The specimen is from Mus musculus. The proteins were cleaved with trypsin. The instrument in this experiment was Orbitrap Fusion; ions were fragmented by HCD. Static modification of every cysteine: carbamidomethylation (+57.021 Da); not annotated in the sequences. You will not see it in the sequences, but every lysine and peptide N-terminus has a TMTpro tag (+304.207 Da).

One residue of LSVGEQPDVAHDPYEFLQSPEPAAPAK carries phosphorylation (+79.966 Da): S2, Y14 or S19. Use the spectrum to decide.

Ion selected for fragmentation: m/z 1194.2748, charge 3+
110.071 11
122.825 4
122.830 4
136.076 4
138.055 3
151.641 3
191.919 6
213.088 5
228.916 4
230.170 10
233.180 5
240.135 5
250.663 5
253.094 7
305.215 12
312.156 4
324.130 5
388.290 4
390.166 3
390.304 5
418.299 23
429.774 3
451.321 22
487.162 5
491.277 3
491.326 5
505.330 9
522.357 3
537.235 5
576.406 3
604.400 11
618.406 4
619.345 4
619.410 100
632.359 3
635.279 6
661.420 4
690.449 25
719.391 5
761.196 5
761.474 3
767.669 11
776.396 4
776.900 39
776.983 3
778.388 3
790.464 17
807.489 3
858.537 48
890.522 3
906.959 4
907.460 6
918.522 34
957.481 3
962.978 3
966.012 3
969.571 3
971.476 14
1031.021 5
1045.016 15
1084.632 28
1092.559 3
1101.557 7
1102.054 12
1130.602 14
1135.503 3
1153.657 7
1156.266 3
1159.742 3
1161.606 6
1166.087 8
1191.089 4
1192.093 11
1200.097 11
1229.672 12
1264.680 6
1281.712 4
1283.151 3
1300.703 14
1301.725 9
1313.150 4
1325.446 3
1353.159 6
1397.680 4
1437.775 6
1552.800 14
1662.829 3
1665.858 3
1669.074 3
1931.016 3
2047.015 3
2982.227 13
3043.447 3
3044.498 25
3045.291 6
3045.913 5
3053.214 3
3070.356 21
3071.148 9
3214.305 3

The assignment to S19 agrees with b15^2 at 971.476, b16^2 at 1045.016 and b17^2 at 1101.557, while the assignment to Y14 does not. Ion(s) b12^2 at 776.900, b5 at 790.464 and b6 at 918.522: match for S19, no match for S2. Position of the modification: S19. Written out: LSVGEQPDVAHDPYEFLQS[Phospho]PEPAAPAK.

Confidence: 0.99
Fragment assignments: y1 at 451.321, y2 at 522.357, y3 at 619.410, y4 at 690.449, y6 at 858.537, y6^2 at 429.774, y8 at 1084.632, b1 at 418.299, b2 at 505.330, b3 at 604.400, b4 at 661.420, b5 at 790.464, b6 at 918.522, b8 at 1130.602, b9 at 1229.672, b10 at 1300.703, b11 at 1437.775, b11^2 at 719.391, b12 at 1552.800, b12^2 at 776.900, b14^2 at 906.959, b15^2 at 971.476, b16^2 at 1045.016, b17^2 at 1101.557, y7-H2O at 969.571, y9-H3PO4 at 1153.657, y10-H3PO4 at 1281.712, y14-H2O^2 at 957.481, y15-H3PO4 at 1931.016, y15-H3PO4^2 at 966.012, y21-H3PO4^2 at 1283.151, b17-H2O^2 at 1092.559, b19-H3PO4^2 at 1200.097, b21-H3PO4^2 at 1313.150, a1 at 390.304, a3 at 576.406, a6 at 890.522, parent-H3PO4^3 at 1161.606, internal-PD at 213.088, internal-PAA at 240.135, internal-HD at 253.094, internal-PDV at 312.156, internal-AHD at 324.130, internal-PYE at 390.166, internal-PYEF at 537.235, internal-PDVAHD at 635.279, H immonium at 110.071, Y immonium at 136.076, cleaved tag at 305.215, b14^2+i at 907.460, b17^2+i at 1102.054